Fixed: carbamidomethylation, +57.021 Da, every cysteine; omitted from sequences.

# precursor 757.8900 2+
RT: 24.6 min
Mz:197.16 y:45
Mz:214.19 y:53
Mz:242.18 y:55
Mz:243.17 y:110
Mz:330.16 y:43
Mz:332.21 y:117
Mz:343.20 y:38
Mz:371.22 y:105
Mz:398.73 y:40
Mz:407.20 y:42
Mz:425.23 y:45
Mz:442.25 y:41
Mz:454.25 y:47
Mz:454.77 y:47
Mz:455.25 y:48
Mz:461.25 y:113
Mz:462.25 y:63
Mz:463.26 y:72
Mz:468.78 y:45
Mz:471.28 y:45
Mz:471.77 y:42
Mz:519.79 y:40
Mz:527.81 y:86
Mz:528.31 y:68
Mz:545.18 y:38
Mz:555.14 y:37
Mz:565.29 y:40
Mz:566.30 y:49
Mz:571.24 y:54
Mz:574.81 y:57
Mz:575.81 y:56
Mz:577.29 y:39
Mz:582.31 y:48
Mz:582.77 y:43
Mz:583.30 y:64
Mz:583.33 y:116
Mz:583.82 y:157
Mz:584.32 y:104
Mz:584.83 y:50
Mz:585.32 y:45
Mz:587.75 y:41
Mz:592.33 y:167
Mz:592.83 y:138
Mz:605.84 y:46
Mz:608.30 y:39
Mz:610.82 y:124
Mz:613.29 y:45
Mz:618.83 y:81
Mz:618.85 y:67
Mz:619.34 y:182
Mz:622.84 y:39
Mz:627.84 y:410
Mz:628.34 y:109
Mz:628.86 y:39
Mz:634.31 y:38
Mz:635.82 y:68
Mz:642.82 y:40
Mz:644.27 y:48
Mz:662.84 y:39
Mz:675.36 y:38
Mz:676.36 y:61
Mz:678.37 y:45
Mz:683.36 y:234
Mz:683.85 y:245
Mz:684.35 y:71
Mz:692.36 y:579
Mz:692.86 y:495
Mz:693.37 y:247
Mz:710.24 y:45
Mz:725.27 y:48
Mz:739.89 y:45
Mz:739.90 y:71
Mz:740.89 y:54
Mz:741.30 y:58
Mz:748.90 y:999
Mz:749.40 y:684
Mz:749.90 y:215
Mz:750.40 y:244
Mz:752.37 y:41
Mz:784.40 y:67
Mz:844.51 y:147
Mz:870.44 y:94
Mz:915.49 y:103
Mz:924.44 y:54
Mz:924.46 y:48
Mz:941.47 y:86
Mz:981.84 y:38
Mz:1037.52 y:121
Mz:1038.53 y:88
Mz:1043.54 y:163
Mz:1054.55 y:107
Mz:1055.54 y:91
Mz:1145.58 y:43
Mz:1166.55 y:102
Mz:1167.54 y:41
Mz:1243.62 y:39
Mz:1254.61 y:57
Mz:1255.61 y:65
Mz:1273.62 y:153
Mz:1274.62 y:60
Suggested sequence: QLETQNRALEAEL
Assignment confidence: 99%
Other contenders: -
PTMs: none
Mass error: -5.4 ppm
Intensity explained: 43%
Backbone bonds with an ion: 10 of 12
From protein: Alpha-internexin (INA, Q16352)
Position in protein: 114-126
Identified fragments: {"214.19": "a2", "242.18": "b2", "243.17": "y2-H2O", "332.21": "y3", "343.20": "a3", "371.22": "b3", "454.25": "b4-H2O", "455.25": "b4-NH3", "461.25": "y4", "527.81": "b9++", "582.31": "b5-H2O", "583.33": "b5-NH3", "592.33": "b10++", "627.84": "b11++", "692.36": "b12++", "748.90": "parent-H2O++", "784.40": "y7-NH3", "870.44": "b7", "915.49": "y8", "924.44": "b8-NH3", "941.47": "b8", "1037.52": "b9-NH3", "1038.53": "b9-NH3 13C", "1043.54": "y9", "1054.55": "b9", "1055.54": "b9 13C", "1166.55": "b10-NH3", "1167.54": "b10-NH3 13C", "1254.61": "b11", "1255.61": "y11-H2O", "1273.62": "y11", "1274.62": "y11 13C"}

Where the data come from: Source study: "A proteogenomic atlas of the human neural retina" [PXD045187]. Derived from Homo sapiens. Experimental condition: material: neural retina; clinical group: healthy (no visual impairment). Digestion protease: chymotrypsin. Data acquired on timsTOF Pro 2. The fragment scans are low resolution (about ±0.5 m/z).